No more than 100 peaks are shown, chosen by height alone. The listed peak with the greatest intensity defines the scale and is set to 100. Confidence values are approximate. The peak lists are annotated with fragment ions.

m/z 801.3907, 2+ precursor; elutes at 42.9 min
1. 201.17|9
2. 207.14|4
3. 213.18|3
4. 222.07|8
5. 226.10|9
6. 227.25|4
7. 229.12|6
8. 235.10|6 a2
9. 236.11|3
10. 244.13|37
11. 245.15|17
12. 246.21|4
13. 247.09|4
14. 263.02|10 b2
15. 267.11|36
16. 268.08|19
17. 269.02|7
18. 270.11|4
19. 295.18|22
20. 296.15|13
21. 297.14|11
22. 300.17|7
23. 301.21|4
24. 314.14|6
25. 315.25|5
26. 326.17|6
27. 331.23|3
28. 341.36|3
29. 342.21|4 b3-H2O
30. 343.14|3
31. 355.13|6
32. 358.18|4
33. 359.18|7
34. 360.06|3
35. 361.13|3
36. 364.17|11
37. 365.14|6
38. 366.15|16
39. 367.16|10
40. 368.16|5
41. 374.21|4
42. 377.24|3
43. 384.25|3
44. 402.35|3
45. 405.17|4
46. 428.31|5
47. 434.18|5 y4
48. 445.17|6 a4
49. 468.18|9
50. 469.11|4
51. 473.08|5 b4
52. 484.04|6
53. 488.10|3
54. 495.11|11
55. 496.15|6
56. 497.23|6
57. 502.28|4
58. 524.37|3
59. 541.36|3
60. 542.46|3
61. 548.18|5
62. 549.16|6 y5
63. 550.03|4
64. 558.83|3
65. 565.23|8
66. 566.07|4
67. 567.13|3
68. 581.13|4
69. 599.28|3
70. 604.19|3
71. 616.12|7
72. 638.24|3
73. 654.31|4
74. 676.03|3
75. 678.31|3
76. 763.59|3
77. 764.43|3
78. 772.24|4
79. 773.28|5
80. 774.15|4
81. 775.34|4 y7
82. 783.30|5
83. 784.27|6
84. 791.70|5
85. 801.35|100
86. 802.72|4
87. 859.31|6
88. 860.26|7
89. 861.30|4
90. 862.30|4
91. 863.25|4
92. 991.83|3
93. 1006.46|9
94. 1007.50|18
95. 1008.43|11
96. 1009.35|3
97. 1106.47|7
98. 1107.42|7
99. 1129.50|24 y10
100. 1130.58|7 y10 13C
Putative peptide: DM(ox)PIPQELIDASEK (confidence 0.90)
Theoretical neutral mass: 1600.7654 Da
Intensity explained: 10%
Bond coverage: 5 of 13
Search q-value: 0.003
Source protein: HPr kinase/phosphorylase (hprK, O34483)
Organism: Bacillus subtilis
Observed mass: 1600.767 Da
Order taken from the database: D1-M2, P3-I4, P5-E7, A11-K14

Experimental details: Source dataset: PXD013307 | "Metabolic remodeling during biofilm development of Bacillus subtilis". Organism: Bacillus subtilis subsp. subtilis NCIB 3610 = ATCC 6051 = DSM 10. Sample details: strain: NCIB 3610; material: pellicle biofilm cells; time: 32 h. Protein cleavage by trypsin. The peptide ions were fragmented by HCD. Fragment masses are of low resolution, good to about 0.5 m/z.